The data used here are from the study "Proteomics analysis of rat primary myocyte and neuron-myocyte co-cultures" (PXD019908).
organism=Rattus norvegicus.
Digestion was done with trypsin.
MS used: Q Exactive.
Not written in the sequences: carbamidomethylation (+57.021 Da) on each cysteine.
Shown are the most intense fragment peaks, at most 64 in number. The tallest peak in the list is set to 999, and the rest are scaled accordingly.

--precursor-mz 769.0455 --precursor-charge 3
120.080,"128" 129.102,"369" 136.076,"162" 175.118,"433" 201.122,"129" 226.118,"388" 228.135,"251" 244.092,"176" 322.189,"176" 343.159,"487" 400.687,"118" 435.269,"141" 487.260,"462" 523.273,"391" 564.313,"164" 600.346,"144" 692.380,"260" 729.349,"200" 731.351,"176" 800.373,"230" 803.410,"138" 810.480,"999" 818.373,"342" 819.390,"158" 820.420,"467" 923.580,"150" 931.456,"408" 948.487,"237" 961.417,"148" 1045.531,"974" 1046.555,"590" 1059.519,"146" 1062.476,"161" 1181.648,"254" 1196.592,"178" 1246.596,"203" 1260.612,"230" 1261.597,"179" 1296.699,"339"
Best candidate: IRENM(+15.99)ASLQSNPQQQELFR (confident, 99%)
Molecular formula: C96H157N31O33S; Theoretical neutral mass: 2304.1281 Da; Error: -5.8 ppm; Cleavages seen: 12 of 18; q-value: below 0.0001; Protein match: Very long-chain specific acyl-CoA dehydrogenase, mitochondrial (Acadvl, P45953); Taxon: Rattus norvegicus; Order taken from the database: I1-A6, S10-N11
Fragment assignments: 120.080 = imm F | 175.118 = y1 | 201.122 = int SL | 226.118 = int PQ | 244.092 = int EN | 322.189 = y2 | 400.687 = b7-H2O++ | 435.269 = y3 | 523.273 = y8++ | 564.313 = y4 | 692.380 = y5 | 731.351 = b6 | 800.373 = b7-H2O | 803.410 = y6-NH3 | 818.373 = b7 | 820.420 = y6 | 931.456 = b8 | 948.487 = y7 | 1045.531 = y8 | 1059.519 = b9 | 1196.592 = b11-CH4SO | 1246.596 = y10 | 1260.612 = b11